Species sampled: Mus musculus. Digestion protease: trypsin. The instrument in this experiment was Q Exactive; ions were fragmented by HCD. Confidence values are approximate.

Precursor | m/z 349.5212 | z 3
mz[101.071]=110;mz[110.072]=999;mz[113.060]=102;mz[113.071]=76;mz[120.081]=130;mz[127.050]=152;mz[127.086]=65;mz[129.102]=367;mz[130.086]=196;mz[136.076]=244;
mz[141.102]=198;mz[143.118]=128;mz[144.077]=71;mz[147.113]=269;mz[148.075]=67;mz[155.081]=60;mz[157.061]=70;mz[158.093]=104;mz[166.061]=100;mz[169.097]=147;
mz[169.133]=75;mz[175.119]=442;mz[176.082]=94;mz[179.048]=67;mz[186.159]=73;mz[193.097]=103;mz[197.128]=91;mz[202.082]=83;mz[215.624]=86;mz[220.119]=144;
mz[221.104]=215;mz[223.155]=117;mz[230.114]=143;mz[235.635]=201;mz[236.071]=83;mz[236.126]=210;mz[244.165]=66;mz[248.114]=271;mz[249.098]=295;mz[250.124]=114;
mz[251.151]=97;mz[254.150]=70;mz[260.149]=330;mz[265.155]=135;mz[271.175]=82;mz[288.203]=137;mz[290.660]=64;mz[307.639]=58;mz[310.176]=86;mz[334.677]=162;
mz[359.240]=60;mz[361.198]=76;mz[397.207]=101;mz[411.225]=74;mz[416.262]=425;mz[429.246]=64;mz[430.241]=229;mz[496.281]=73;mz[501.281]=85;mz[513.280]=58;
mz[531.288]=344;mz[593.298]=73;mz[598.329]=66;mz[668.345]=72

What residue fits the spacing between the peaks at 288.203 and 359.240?
The step is 71.037; alanine (A) has residue mass 71.037 and matches it.

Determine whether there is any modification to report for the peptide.
No modifications to list.

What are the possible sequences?
QHIHDGALR
Confidence: confident, 99%
Competing matches: -

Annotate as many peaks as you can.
{"110.072": "immonium H", "175.119": "y1", "416.262": "y4", "531.288": "y5", "249.098": "b2-NH3", "248.114": "b2-H2O", "334.677": "y6++", "288.203": "y2", "250.124": "b4-NH3++", "101.071": "a1", "158.093": "y1-NH3", "271.175": "y2-NH3", "361.198": "b3-H2O", "668.345": "y6", "359.240": "y3", "513.280": "y5-H2O", "307.639": "b5-NH3++"}

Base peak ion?
m/z 110.072 is due to immonium H, that is, the immonium ion of histidine.

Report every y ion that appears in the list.
y1, y2, y3, y4, y5 and y6.